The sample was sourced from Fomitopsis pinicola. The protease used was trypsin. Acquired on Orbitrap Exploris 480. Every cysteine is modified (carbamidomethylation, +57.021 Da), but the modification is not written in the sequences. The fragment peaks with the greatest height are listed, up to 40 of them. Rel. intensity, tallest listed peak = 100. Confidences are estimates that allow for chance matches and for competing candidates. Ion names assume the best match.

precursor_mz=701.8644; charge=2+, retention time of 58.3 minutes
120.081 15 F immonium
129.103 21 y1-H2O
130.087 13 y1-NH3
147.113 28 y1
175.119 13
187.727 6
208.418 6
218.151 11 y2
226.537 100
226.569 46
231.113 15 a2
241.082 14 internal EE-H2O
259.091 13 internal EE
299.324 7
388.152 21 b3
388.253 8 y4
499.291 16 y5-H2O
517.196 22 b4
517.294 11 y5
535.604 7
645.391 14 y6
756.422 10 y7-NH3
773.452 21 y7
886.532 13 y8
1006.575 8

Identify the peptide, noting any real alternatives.
1. [Gln->pyro-Glu]-QFEEIQKEGLAK, 99%

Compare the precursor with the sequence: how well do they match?
Error in ppm: +0.2 (calculated m/z 701.8643).

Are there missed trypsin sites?
The count is 1, after K7.